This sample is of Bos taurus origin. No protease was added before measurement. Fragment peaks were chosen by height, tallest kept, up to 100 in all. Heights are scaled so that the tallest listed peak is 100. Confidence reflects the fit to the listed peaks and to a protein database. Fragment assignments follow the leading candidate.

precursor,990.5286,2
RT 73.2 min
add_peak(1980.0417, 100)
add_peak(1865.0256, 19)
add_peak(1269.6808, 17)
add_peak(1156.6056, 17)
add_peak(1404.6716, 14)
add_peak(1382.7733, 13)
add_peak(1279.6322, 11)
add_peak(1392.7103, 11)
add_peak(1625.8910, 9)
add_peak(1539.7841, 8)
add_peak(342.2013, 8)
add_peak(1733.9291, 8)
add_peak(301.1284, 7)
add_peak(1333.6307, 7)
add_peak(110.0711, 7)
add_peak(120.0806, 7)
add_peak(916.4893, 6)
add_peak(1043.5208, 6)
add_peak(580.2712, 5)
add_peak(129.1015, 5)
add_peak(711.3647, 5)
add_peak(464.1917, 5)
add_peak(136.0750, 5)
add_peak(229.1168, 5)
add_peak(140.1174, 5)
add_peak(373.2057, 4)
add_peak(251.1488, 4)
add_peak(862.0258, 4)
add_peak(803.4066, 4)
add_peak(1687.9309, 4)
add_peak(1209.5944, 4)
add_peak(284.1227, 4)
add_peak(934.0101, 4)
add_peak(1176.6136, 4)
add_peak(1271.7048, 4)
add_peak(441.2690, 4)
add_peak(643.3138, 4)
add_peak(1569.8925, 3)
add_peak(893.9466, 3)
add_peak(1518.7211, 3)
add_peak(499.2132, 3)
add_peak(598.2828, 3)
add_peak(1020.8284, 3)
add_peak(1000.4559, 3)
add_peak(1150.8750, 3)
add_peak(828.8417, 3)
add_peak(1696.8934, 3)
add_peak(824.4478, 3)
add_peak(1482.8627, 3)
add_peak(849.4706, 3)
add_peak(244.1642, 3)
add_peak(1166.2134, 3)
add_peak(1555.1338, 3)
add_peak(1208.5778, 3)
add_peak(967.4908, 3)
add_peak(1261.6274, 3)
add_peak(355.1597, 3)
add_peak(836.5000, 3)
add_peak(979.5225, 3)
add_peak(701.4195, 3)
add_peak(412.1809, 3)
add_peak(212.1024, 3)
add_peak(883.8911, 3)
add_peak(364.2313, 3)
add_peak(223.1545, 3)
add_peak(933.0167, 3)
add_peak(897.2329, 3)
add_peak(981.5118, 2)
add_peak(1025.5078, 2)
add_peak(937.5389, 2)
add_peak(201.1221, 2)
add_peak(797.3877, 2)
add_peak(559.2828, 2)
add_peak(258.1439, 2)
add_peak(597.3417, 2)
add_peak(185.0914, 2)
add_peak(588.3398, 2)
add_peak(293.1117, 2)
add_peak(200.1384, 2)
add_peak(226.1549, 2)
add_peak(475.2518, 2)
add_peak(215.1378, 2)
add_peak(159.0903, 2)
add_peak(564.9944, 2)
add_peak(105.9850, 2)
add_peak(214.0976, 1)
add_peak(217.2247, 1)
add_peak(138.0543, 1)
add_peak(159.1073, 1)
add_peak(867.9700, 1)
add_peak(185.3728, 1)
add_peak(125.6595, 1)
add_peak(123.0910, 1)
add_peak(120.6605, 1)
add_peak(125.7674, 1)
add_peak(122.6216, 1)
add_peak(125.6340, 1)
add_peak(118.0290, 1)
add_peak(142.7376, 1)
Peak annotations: y8 (1043.5208), y9 (1156.6056), y10 (1269.6808), y11 (1382.7733), y14 (1625.8910), y17 (1865.0256), y17 2+ (933.0167), b3 (284.1227), b4 (355.1597), b5 (412.1809), b6 (499.2132), b7 (598.2828), b8 (711.3647), b9 (824.4478), b10 (937.5389), b16 (1733.9291), y2-H2O (229.1168), y8-H2O (1025.5078), b7-H2O (580.2712), a2 (185.0914), p (1980.0417), immonium H (110.0711), immonium F (120.0806)
Putative peptide: DPAAGSVILLENLRFHVE (confident)
Molecular formula: C89H142N24O27
Intensity explained: 49%
Precursor neutral mass: 1979.043 Da